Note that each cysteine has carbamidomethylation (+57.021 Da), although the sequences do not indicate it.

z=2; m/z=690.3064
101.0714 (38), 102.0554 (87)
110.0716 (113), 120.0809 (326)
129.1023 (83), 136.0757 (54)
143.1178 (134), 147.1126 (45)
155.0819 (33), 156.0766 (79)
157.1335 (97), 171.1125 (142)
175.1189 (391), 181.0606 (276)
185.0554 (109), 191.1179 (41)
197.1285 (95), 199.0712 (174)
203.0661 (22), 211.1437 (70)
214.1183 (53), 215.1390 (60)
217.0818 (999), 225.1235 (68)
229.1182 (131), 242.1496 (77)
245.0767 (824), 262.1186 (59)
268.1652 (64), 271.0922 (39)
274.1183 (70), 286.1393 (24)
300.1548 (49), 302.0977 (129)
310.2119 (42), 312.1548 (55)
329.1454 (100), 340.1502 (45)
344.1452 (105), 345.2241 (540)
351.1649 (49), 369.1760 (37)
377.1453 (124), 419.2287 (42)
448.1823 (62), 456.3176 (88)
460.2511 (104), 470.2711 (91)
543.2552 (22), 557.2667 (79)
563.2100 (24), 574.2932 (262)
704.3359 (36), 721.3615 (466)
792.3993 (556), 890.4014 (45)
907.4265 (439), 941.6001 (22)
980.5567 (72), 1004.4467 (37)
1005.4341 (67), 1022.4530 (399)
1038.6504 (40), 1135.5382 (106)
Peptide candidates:
1. DELDDAFNDVAR: 0.99
Modifications: none; Matched intensity: 74%; Bond coverage: 9 of 11; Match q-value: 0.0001; Protein: Uncharacterized protein MRP8 (MRP8, P35719); Position in protein: 195-206; Observed mass: 1378.598 Da
Matched peaks:
101.0714 (38) <none>, 102.0554 (87) <imm E>
110.0716 (113) <none>, 120.0809 (326) <imm F>
129.1023 (83) <none>, 136.0757 (54) <none>
143.1178 (134) <int(VA-CO)>, 147.1126 (45) <none>
155.0819 (33) <none>, 156.0766 (79) <none>
157.1335 (97) <none>, 171.1125 (142) <int(VA)>
175.1189 (391) <y1>, 181.0606 (276) <none>
185.0554 (109) <none>, 191.1179 (41) <none>
197.1285 (95) <none>, 199.0712 (174) <none>
203.0661 (22) <none>, 211.1437 (70) <none>
214.1183 (53) <none>, 215.1390 (60) <none>
217.0818 (999) <a2>, 225.1235 (68) <none>
229.1182 (131) <int(LD)>, 242.1496 (77) <none>
245.0767 (824) <b2>, 262.1186 (59) <int(FN)>
268.1652 (64) <none>, 271.0922 (39) <none>
274.1183 (70) <none>, 286.1393 (24) <int(DVA)>
300.1548 (49) <none>, 302.0977 (129) <int(DDA)>
310.2119 (42) <none>, 312.1548 (55) <none>
329.1454 (100) <int(NDV)>, 340.1502 (45) <b3-H2O>
344.1452 (105) <int(LDD)>, 345.2241 (540) <y3>
351.1649 (49) <none>, 369.1760 (37) <none>
377.1453 (124) <int(FND)>, 419.2287 (42) <none>
448.1823 (62) <int(DAFN)>, 456.3176 (88) <none>
460.2511 (104) <y4>, 470.2711 (91) <none>
543.2552 (22) <none>, 557.2667 (79) <y5-NH3>
563.2100 (24) <none>, 574.2932 (262) <y5>
704.3359 (36) <y6-NH3>, 721.3615 (466) <y6>
792.3993 (556) <y7>, 890.4014 (45) <y8-NH3>
907.4265 (439) <y8>, 941.6001 (22) <none>
980.5567 (72) <none>, 1004.4467 (37) <y9-H2O>
1005.4341 (67) <y9-NH3>, 1022.4530 (399) <y9>
1038.6504 (40) <none>, 1135.5382 (106) <y10>

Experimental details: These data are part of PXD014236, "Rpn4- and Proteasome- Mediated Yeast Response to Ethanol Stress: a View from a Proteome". Organism of origin: Saccharomyces cerevisiae. Sample conditions: medium: YPD. Protein digestion was performed with trypsin. Source instrument: Q Exactive HF.